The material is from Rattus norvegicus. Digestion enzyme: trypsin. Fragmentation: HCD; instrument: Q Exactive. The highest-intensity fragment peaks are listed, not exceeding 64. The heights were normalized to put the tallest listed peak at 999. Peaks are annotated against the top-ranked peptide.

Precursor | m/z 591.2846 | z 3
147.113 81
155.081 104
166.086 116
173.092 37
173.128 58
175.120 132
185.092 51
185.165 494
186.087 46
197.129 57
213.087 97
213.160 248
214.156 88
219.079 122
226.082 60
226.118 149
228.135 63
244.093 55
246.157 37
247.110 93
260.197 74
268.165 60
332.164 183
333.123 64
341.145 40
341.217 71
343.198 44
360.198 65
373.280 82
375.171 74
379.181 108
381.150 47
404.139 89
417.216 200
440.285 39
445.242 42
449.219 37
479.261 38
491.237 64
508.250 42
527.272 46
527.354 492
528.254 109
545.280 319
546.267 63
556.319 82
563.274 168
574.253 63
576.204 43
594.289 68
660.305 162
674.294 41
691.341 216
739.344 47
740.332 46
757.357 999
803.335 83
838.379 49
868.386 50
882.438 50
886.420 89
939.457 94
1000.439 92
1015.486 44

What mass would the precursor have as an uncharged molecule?
1770.832 Da = 3 × (m/z − 1.00728).

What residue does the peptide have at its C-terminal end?
Arginine, written R.

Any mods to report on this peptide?
Yes, list oxidation on M6.

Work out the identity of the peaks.
757.36: y7, 185.17: a2, 545.28: y5, 213.16: b2, 417.22: y4, 660.31: y6, 175.12: y1, 528.25: y5-NH3, 379.18: y7++, 213.09: internal-PD, 247.11: internal-VM[Oxidation], 1000.44: y9, 886.42: precursor++, 375.17: internal-AGVM[Oxidation], 341.22: b4, 360.20: y3, 333.12: internal-M[Oxidation]GQ, 228.14: internal-VAG, 226.08: internal-NE-H2O, 244.09: internal-NE, 185.09: internal-PD-CO, 868.39: y8-H2O, 739.34: y7-H2O, 186.09: internal-GQ, 740.33: y7-NH3, 1015.49: b10, 341.15: internal-NEP, 440.29: b5

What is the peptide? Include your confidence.
1. LVAGVM[Oxidation]GQNEPDQGGQR: very high, 99%
Likely co-fragmented peptide: ATAVM[Oxidation]PDGQFK (2+), giving 147.11: y1, 173.09: b2, 343.20: b4, 479.26: y4, 594.29: y5, 691.34: y6, 838.38: y7